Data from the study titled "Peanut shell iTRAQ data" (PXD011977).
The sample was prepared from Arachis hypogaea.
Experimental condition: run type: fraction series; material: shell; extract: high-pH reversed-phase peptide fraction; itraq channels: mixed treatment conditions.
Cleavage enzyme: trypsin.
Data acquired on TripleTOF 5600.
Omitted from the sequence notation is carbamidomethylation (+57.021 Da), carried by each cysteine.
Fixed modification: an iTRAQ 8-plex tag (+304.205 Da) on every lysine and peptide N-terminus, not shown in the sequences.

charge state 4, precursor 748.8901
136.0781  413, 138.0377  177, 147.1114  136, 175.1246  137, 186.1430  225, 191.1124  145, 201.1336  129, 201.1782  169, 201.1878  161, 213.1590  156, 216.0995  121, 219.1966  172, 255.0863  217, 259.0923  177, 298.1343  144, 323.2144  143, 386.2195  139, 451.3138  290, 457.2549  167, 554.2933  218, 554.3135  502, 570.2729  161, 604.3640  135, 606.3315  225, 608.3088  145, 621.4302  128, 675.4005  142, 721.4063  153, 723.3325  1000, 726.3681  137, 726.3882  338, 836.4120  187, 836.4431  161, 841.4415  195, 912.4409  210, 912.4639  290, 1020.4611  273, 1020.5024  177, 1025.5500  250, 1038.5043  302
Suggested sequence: STDDLNSFASQLVSVVLADATPAGGPR
Confidence in the match: 90%
Mods: only the fixed ones; Theoretical neutral mass: 2991.5456 Da; Backbone bonds with an ion: 9 of 26; Protein: Protein kinase domain-containing protein (Ahy_A07g034302, A0A445CBV1); Residues: 65-91; Measured neutral mass: 2991.531 Da; Order not fixed by the main ion series: S1-D3, D4-L5, N6-V16, A20-T21, G24-R27
Matched peaks: [(554.31, "y6"), (726.39, "y8"), (912.46, "y10"), (1020.46, "b7-NH3"), (1025.55, "y11"), (554.29, "y12-NH3^2"), (841.44, "y9"), (457.25, "y5"), (836.44, "b5"), (608.31, "b3"), (386.22, "y4")]